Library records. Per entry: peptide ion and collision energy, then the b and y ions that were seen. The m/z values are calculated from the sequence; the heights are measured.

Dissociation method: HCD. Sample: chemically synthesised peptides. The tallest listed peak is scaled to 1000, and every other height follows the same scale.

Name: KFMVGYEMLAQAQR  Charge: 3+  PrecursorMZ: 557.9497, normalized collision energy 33
175.119 140 (y_1)
251.640 20 (y_4^2)
287.159 30 (y_5^2)
303.178 100 (y_2)
343.701 20 (y_6^2)
374.215 310 (y_3)
407.211 30 (b_3)
428.207 20 (b_7^2)
502.273 520 (y_4)
506.280 50 (b_4)
563.301 90 (b_5)
573.310 1000 (y_5)
686.394 330 (y_6)
726.364 110 (b_6)
817.435 130 (y_7)
855.407 320 (b_7)
946.477 20 (y_8)
986.447 220 (b_8)
1099.531 40 (b_9)

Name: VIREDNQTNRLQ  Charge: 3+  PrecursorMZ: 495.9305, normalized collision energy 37
147.076 360 (y_1)
213.160 80 (b_2)
260.160 100 (y_2)
307.169 40 (b_5^2)
364.190 80 (b_6^2)
369.261 80 (b_3)
416.262 170 (y_3)
428.220 20 (b_7^2)
498.303 40 (b_4)
530.305 730 (y_4)
613.330 640 (b_5)
613.815 80 (b_10^2)
631.352 1000 (y_5)
637.316 180 (y_10^2)
670.357 40 (b_11^2)
693.858 140 (y_11^2)
727.373 500 (b_6)
759.411 70 (y_6)
855.432 90 (b_7)
873.454 70 (y_7)

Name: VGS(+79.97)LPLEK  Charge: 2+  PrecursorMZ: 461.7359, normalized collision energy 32
147.113 150 (y_1)
157.097 160 (b_2)
243.650 60 (y_4^2)
276.155 170 (y_2)
324.096 60 (b_3)
389.239 70 (y_3)
486.292 1000 (y_4)
599.376 110 (y_5)
766.375 40 (y_6)
823.396 70 (y_7)

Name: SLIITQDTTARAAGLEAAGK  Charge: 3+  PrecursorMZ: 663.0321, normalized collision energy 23
201.123 310 (b_2)
314.207 330 (b_3)
427.292 80 (b_4)
528.339 30 (b_5)
558.312 20 (y_12^2)
608.836 40 (y_13^2)
645.357 30 (y_7)
666.349 80 (y_14^2)
671.870 10 (b_13^2)
730.379 240 (y_15^2)
780.902 940 (y_16^2)
837.444 1000 (y_17^2)
893.987 470 (y_18^2)